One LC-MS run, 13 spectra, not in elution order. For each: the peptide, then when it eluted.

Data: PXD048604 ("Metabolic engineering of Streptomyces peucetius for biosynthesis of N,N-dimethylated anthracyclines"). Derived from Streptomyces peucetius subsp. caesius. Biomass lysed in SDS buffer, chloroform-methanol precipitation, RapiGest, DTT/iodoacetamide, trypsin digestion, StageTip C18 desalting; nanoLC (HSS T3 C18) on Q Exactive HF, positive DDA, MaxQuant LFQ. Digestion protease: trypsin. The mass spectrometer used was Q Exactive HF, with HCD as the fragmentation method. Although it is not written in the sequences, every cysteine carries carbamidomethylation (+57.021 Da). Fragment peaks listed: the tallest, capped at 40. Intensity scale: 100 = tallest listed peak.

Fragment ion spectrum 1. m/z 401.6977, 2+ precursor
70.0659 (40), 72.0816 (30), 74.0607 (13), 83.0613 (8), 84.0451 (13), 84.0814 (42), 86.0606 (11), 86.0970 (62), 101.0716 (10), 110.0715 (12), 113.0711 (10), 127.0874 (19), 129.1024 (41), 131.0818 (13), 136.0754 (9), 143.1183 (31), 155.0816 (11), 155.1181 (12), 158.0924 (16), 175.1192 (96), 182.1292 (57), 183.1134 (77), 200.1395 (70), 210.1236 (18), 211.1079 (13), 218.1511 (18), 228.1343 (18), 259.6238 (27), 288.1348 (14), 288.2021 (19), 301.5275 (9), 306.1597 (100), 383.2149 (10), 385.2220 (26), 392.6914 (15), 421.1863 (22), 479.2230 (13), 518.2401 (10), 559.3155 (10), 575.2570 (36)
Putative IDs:
#1 QVGPDMR | 99%
Ion assignments: 70.0659 (immonium P), 72.0816 (immonium V), 84.0451 (immonium Q-NH3), 101.0716 (a1), 127.0874 (internal GP-CO), 155.0816 (internal GP), 158.0924 (y1-NH3), 175.1192 (y1), 200.1395 (a2), 210.1236 (b2-H2O), 211.1079 (b2-NH3), 228.1343 (b2), 259.6238 (y4++), 288.1348 (y5++), 306.1597 (y2), 392.6914 (precursor-H2O++), 421.1863 (y3), 479.2230 (b5-H2O), 518.2401 (y4), 575.2570 (y5)
Retention time: 21.7 min

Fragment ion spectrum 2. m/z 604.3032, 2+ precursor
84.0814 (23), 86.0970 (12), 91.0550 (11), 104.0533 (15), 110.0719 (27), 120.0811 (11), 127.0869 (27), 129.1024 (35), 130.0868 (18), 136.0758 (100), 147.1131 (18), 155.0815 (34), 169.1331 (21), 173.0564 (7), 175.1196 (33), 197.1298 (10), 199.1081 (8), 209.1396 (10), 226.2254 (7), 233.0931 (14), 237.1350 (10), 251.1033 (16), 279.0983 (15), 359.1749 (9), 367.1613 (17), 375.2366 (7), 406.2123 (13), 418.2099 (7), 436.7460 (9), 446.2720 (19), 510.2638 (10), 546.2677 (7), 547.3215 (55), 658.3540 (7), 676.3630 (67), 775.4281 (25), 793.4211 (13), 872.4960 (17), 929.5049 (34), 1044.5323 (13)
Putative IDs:
#1 YDGPVETATVR | 99%
Ion assignments: 127.0869 (internal GP-CO), 136.0758 (immonium Y), 155.0815 (internal GP), 169.1331 (internal PV-CO), 173.0564 (internal DG), 175.1196 (y1), 197.1298 (internal PV), 251.1033 (a2), 279.0983 (b2), 375.2366 (y3), 436.7460 (y8++), 446.2720 (y4), 547.3215 (y5), 658.3540 (y6-H2O), 676.3630 (y6), 775.4281 (y7), 929.5049 (y9), 1044.5323 (y10)
Retention time: 28.1 min

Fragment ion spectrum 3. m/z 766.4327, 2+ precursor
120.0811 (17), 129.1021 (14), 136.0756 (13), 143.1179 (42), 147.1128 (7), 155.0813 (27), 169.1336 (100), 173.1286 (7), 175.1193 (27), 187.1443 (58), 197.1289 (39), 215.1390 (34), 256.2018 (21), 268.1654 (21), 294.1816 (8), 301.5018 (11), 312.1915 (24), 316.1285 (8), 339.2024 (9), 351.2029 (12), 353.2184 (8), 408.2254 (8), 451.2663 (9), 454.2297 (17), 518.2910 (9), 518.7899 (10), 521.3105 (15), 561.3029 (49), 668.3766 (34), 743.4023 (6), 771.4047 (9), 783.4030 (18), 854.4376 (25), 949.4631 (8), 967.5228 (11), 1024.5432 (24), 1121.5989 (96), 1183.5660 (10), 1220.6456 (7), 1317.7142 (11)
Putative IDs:
#1 TLPVPGLADFGIGFK | 99%
Ion assignments: 120.0811 (immonium F), 129.1021 (y1-H2O), 147.1128 (y1), 155.0813 (internal PG), 187.1443 (a2), 197.1289 (b2-H2O), 215.1390 (b2), 268.1654 (internal PGL), 294.1816 (y2), 312.1915 (b3), 339.2024 (internal PGLA), 351.2029 (y3), 454.2297 (internal PGLAD), 521.3105 (y5), 561.3029 (y11++), 668.3766 (y6), 783.4030 (y7), 854.4376 (y8), 967.5228 (y9), 1024.5432 (y10), 1121.5989 (y11), 1317.7142 (y13)
Retention time: 66.1 min

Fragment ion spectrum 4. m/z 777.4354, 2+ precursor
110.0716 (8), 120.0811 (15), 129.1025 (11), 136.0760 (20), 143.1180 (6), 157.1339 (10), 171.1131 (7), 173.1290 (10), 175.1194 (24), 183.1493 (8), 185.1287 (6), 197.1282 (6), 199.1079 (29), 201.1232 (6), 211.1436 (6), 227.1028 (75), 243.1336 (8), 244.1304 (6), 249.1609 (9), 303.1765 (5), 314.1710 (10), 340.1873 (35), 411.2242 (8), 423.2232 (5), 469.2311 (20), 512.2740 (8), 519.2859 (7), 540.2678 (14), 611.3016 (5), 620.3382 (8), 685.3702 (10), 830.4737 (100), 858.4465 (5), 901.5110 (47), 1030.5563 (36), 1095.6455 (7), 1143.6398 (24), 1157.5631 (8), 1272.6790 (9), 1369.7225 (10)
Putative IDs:
#1 ALPELEAPITGSSIR | 99%
Ion assignments: 157.1339 (a2), 173.1290 (internal SI-CO), 175.1194 (y1), 183.1493 (internal LP-CO), 185.1287 (b2), 199.1079 (internal PE-CO), 201.1232 (internal SI), 211.1436 (internal LP), 227.1028 (internal PE), 243.1336 (internal EL), 314.1710 (internal LEA), 340.1873 (internal LPE), 411.2242 (b4), 469.2311 (internal PELE), 519.2859 (y5), 540.2678 (internal PELEA), 620.3382 (y6), 685.3702 (y13++), 830.4737 (y8), 901.5110 (y9), 1030.5563 (y10), 1143.6398 (y11), 1272.6790 (y12), 1369.7225 (y13)
Retention time: 50.5 min

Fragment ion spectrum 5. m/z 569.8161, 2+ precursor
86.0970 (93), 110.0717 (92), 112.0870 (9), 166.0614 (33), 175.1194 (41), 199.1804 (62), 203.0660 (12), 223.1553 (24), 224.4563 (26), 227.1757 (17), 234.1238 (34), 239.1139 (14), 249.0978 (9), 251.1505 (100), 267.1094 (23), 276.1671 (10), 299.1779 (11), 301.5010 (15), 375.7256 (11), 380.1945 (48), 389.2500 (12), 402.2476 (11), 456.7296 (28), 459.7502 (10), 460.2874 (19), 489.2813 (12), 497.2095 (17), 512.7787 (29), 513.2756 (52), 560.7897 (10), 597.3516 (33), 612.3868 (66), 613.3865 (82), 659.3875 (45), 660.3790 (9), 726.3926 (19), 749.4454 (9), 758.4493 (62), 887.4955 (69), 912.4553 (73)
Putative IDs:
#1 LLGEEHALTR | 99%
Ion assignments: 86.0970 (immonium L/I), 110.0717 (immonium H), 112.0870 (immonium R-NH3), 175.1194 (y1), 199.1804 (a2), 227.1757 (b2), 239.1139 (internal EH-CO), 249.0978 (internal EH-H2O), 267.1094 (internal EH), 276.1671 (y2), 299.1779 (y5++), 389.2500 (y3), 456.7296 (y8++), 460.2874 (y4), 513.2756 (y9++), 597.3516 (y5), 726.3926 (y6), 912.4553 (y8)
Retention time: 28.3 min

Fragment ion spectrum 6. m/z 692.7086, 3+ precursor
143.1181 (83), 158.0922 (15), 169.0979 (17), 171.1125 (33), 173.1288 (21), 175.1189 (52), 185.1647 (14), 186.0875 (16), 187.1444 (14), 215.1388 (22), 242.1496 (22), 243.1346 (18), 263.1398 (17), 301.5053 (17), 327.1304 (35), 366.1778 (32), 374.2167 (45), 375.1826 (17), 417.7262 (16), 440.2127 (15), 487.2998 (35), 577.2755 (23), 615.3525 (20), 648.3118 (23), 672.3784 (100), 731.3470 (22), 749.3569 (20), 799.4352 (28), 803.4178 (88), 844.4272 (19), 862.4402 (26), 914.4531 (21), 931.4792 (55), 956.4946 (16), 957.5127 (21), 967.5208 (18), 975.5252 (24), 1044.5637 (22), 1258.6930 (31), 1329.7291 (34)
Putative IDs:
#1 AVPNDLHATILQMGQLAQR | 99%
Ion assignments: 143.1181 (a2), 158.0922 (y1-NH3), 171.1125 (b2), 175.1189 (y1), 186.0875 (internal GQ), 187.1444 (internal TI-CO), 215.1388 (internal TI), 242.1496 (internal LQ), 327.1304 (internal PND), 366.1778 (internal DLH), 374.2167 (y3), 440.2127 (internal PNDL), 487.2998 (y4), 577.2755 (internal PNDLH), 615.3525 (y5), 648.3118 (internal PNDLHA), 672.3784 (y6), 803.4178 (y7), 914.4531 (y8-NH3), 931.4792 (y8), 1044.5637 (y9), 1258.6930 (y11), 1329.7291 (y12)
Retention time: 54.6 min

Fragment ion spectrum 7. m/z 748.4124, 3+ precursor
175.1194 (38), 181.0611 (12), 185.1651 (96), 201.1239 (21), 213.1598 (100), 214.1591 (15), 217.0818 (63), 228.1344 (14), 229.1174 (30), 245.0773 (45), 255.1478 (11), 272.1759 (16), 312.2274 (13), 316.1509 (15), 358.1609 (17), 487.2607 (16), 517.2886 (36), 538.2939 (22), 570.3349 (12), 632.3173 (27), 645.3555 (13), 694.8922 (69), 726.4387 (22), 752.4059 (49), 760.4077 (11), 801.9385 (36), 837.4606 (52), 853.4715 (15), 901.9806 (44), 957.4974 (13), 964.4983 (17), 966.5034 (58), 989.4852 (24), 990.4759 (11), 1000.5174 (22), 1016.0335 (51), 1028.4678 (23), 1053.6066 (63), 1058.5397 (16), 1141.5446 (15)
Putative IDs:
#1 VLVEEAVDVTLPHDRVPAGAR | 99%
Ion assignments: 175.1194 (y1), 185.1651 (a2), 201.1239 (internal VT), 213.1598 (b2), 229.1174 (internal VE), 312.2274 (b3), 316.1509 (internal DVT), 358.1609 (internal VEE), 538.2939 (y10++), 570.3349 (y6), 645.3555 (y12++), 694.8922 (y13++), 726.4387 (y7), 752.4059 (y14++), 801.9385 (y15++), 901.9806 (y17++), 957.4974 (y18-H2O++), 966.5034 (y18++), 1016.0335 (y19++), 1058.5397 (y10-NH3)
Retention time: 44.8 min

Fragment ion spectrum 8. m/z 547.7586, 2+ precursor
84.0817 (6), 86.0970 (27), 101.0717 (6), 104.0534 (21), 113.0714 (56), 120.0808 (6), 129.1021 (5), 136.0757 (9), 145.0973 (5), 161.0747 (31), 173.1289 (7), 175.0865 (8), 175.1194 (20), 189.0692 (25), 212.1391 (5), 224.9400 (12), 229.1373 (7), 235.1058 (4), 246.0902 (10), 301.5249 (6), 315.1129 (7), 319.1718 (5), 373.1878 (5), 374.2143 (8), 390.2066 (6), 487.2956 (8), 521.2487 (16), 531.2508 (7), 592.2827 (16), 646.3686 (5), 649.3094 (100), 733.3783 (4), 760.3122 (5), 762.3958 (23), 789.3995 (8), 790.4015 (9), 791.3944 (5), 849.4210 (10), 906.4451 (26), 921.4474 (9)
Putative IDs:
#1 GMGSLGAMQSR | 99%
Ion assignments: 86.0970 (immonium L/I), 101.0717 (immonium Q), 104.0534 (immonium M), 161.0747 (a2), 175.1194 (y1), 189.0692 (b2), 246.0902 (b3), 315.1129 (b4-H2O), 373.1878 (y3-NH3), 390.2066 (y3), 521.2487 (y4), 592.2827 (y5), 649.3094 (y6), 762.3958 (y7), 849.4210 (y8), 906.4451 (y9)
Retention time: 30.3 min

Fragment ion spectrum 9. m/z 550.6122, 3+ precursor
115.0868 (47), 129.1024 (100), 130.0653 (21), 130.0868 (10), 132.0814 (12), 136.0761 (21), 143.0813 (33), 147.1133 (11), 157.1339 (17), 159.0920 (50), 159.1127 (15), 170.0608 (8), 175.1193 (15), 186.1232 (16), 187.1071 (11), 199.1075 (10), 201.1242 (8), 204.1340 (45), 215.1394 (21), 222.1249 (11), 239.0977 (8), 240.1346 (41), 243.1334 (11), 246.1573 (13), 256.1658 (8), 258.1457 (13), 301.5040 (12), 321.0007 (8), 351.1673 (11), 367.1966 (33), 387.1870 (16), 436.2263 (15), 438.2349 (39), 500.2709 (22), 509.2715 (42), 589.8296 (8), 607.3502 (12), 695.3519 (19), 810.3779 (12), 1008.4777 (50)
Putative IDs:
#1 AALEKEPTDWAAYGK | 99%
Ion assignments: 115.0868 (a2), 129.1024 (y1-H2O), 130.0868 (y1-NH3), 136.0761 (immonium Y), 143.0813 (b2), 147.1133 (y1), 159.0920 (immonium W), 186.1232 (y2-H2O), 187.1071 (y2-NH3), 199.1075 (internal PT), 204.1340 (y2), 215.1394 (internal LE-CO), 240.1346 (internal EK-H2O), 243.1334 (internal LE), 256.1658 (b3), 258.1457 (internal EK), 367.1966 (y3), 387.1870 (internal EKE), 438.2349 (y4), 500.2709 (internal LEKE), 509.2715 (y5), 695.3519 (y6), 810.3779 (y7), 1008.4777 (y9)
Retention time: 36.3 min

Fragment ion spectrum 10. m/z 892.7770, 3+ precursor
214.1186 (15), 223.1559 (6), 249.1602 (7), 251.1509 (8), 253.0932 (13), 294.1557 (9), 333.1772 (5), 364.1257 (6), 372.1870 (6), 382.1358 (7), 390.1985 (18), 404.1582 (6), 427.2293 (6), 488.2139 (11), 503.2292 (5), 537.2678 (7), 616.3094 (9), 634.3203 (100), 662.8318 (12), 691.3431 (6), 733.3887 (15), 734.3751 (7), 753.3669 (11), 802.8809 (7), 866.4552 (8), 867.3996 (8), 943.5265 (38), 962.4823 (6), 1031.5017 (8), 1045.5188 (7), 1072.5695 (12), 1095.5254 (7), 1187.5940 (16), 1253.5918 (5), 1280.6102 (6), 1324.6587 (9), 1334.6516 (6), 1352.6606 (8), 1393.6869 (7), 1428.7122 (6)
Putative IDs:
#1 VNTGMIHINDGTVHDEPIVPFGGEK | 99%
Ion assignments: 214.1186 (b2), 223.1559 (internal IH-CO), 251.1509 (internal IH), 253.0932 (internal HD), 333.1772 (y3), 364.1257 (internal HDE-H2O), 372.1870 (b4), 382.1358 (internal HDE), 390.1985 (y4), 404.1582 (internal NTGM), 488.2139 (internal PFGGE), 503.2292 (b5), 537.2678 (y5), 616.3094 (b6), 634.3203 (y6), 662.8318 (y12++), 733.3887 (y7), 753.3669 (b7), 802.8809 (b15++), 866.4552 (b8), 867.3996 (b16++), 943.5265 (y9), 962.4823 (y18++), 1072.5695 (y10), 1095.5254 (b10), 1187.5940 (y11), 1253.5918 (b12), 1280.6102 (y24-NH3++), 1324.6587 (y12), 1334.6516 (b13-H2O), 1352.6606 (b13)
Retention time: 48.6 min

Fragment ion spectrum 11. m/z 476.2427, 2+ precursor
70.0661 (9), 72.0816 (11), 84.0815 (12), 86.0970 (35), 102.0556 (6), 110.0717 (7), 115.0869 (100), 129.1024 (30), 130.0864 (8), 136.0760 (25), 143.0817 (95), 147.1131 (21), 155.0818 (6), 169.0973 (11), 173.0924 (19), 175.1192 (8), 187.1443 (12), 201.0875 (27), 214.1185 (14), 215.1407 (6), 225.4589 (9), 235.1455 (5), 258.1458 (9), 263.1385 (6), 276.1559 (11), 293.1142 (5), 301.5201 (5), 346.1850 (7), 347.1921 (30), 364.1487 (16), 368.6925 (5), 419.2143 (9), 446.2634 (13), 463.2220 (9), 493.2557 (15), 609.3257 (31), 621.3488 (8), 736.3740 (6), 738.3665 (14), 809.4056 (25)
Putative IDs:
#1 AAAEYVAEK | 99%
Ion assignments: 72.0816 (immonium V), 84.0815 (immonium K-NH3), 102.0556 (immonium E), 115.0869 (a2), 129.1024 (y1-H2O), 130.0864 (y1-NH3), 136.0760 (immonium Y), 143.0817 (b2), 147.1131 (y1), 173.0924 (internal AE-CO), 201.0875 (internal AE), 214.1185 (b3), 235.1455 (internal YV-CO), 258.1458 (y2-H2O), 263.1385 (internal YV), 276.1559 (y2), 293.1142 (internal EY), 347.1921 (y3), 364.1487 (internal AEY), 446.2634 (y4), 463.2220 (internal AEYV), 609.3257 (y5), 738.3665 (y6), 809.4056 (y7)
Likely also present: LTDKFGNR (2+), giving 175.1192 (y1), 215.1407 (b2), 346.1850 (y3), 493.2557 (y4), 621.3488 (y5), 736.3740 (y6)
Retention time: 20.7 min

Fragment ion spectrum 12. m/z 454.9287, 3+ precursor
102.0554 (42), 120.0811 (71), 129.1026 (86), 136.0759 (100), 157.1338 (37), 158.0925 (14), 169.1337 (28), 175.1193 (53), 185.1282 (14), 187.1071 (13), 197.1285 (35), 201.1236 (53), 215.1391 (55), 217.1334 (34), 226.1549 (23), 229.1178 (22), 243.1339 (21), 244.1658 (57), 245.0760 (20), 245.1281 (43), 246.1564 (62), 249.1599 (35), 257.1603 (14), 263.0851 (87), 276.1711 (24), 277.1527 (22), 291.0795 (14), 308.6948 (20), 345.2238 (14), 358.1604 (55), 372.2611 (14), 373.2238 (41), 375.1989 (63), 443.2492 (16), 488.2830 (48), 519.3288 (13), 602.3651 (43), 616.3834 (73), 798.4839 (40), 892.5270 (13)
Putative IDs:
#1 LEDIYLPFKPK | 99%
Ion assignments: 102.0554 (immonium E), 120.0811 (immonium F), 129.1026 (y1-H2O), 136.0759 (immonium Y), 215.1391 (a2), 226.1549 (y2-H2O), 243.1339 (b2), 244.1658 (y2), 308.6948 (y5++), 358.1604 (b3), 372.2611 (y3), 373.2238 (internal PFK), 519.3288 (y4), 616.3834 (y5), 892.5270 (y7)
Retention time: 50.4 min

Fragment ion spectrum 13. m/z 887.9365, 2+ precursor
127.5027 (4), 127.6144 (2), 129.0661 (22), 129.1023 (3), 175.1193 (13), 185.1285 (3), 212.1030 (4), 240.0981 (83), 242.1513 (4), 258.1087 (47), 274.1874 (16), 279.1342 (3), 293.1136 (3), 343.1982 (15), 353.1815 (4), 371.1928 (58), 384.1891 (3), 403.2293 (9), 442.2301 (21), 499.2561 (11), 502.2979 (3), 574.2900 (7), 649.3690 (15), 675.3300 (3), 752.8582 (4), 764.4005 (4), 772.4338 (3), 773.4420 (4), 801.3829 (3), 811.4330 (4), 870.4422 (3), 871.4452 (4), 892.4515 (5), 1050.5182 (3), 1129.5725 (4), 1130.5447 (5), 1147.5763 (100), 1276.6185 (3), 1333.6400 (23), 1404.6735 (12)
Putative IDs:
#1 (+42.01)-SQIAGEPGTQDFVEVR | 99%
Ion assignments: 129.0661 (internal AG), 175.1193 (y1), 185.1285 (internal IA), 240.0981 (b2-H2O), 242.1513 (internal QI), 258.1087 (b2), 274.1874 (y2), 343.1982 (a3), 353.1815 (b3-H2O), 371.1928 (b3), 384.1891 (internal PGTQ), 403.2293 (y3), 442.2301 (b4), 499.2561 (b5), 502.2979 (y4), 574.2900 (y10++), 649.3690 (y5), 764.4005 (y6), 892.4515 (y7), 1050.5182 (y9), 1129.5725 (y10-H2O), 1130.5447 (y10-NH3), 1147.5763 (y10), 1276.6185 (y11), 1333.6400 (y12), 1404.6735 (y13)
Retention time: 47.9 min